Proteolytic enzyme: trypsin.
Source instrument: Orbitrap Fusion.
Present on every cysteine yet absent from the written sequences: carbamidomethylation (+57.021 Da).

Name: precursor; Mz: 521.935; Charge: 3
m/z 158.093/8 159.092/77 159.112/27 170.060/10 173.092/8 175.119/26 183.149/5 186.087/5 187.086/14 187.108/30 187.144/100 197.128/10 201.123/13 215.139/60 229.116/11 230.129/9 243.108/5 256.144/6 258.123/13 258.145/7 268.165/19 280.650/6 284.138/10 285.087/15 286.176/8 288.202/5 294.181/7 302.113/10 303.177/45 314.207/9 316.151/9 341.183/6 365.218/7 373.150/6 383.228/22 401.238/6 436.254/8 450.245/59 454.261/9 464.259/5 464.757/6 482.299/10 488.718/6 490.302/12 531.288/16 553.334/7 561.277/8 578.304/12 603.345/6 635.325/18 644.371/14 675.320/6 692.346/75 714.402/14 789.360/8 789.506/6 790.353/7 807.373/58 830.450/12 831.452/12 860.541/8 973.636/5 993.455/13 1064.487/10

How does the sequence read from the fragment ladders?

For the precursor at m/z 521.935 in charge state 3+, the neutral mass is 1562.783 Da.

y ions in order from the C-terminus, measured from water plus a proton (19.018):
y1 175.119: +156.101 = R
y ion 303.177: +128.058 = a gap consistent with Q, or A + G
y ion 450.245: +147.068 = F
y ion 578.304: +128.059 = Q
y ion 635.325: +57.021 = G
y ion 692.346: +57.021 = G
y ion 807.373: +115.027 = D
y ion 993.455: +186.082 = W
y ion 1064.487: +71.032 = A
Step from the last y ion to MH+: 499.30 = a stretch of undetermined residues

b ladder as read from the N-terminus, with a proton (1.007) as the base:
b2 215.139: +214.132 = a gap consistent with L/I + T
b3 314.207: +99.068 = V
b4 401.238: +87.031 = S

From b 401.238, y 1064.487 and the neutral mass: 99.07 = V

So far the sequence reads [214.132]VSVAWDGGQF[128.058]R, with masses in place of the unread parts.

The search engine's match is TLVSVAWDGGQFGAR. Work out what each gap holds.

214.132 Da is TL, whose residues add up to 214.132.
128.058 Da is GA, whose residues add up to 128.059.
The whole peptide comes to 1562.784 Da, against 1562.783 measured.

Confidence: 0.99
Marked peaks: 158.09 y1-17, 159.09 Imm-W, 159.11 internal VS-28, 175.12 y1, 186.09 internal GQ, 187.11 internal VS, 187.14 a2, 197.13 b2-18, 215.14 b2, 230.13 internal AW-28, 243.11 internal GGQ, 258.12 internal AW, 258.15 internal SVA, 268.17 internal VSV-18, 286.18 internal VSV, 302.11 internal WD, 303.18 y3, 314.21 b3, 373.15 internal AWD, 383.23 b4-18, 401.24 b4, 450.25 y4, 482.30 b5-18, 488.72 y9-17(2+), 553.33 b6-18, 561.28 y5-17, 578.30 y5, 635.33 y6, 675.32 y7-17, 692.35 y7, 789.36 y8-18, 790.35 y8-17, 807.37 y8, 993.46 y9, 1064.49 y10